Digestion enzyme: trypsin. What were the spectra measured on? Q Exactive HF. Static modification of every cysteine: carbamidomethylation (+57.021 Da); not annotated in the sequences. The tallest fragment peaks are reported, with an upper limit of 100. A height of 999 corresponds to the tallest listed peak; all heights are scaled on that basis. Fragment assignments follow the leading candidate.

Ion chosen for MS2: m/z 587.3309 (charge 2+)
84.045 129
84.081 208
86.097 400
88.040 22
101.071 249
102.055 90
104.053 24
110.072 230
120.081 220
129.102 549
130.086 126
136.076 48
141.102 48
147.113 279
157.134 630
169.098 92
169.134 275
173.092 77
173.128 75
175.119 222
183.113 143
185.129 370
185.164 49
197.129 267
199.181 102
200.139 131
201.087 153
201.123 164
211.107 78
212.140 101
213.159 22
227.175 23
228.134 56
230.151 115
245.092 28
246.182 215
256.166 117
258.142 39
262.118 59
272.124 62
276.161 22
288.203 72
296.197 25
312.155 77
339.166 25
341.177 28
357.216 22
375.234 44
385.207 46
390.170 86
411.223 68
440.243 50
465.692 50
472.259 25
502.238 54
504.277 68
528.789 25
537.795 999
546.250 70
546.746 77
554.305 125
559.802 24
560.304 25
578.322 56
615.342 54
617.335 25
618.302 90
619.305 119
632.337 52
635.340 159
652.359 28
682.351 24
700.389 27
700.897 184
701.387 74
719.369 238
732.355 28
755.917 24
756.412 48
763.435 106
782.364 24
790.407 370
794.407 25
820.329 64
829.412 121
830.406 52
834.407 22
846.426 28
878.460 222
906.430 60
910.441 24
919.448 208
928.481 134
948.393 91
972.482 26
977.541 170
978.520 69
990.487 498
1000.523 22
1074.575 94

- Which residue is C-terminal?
  Residue: lysine (K).

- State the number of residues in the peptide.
  A total of 10 residues.

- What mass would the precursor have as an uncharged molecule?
  The calculation (m/z − 1.00728) × 2 returns 1172.647 Da.

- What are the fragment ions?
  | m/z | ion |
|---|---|
| 84.045 | imm(E-H2O) |
| 84.081 | imm(K-NH3) |
| 88.040 | imm(D) |
| 102.055 | imm(E) |
| 129.102 | y1-H2O |
| 130.086 | y1-NH3 |
| 136.076 | imm(Y) |
| 147.113 | y1 |
| 169.134 | a2 |
| 197.129 | b2 |
| 246.182 | y2 |
| 296.197 | b3 |
| 312.155 | internal PVD |
| 357.216 | y3-H2O |
| 411.223 | b4 |
| 528.789 | y9-H2O++ |
| 537.795 | y9++ |
| 578.322 | prec-H2O++ |
| 617.335 | y5-H2O |
| 635.340 | y5 |
| 763.435 | y6 |
| 878.460 | y7 |
| 928.481 | b8 |
| 1074.575 | y9 |

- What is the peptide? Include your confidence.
  VPVDKPYEVK
Confidence in the match: 99%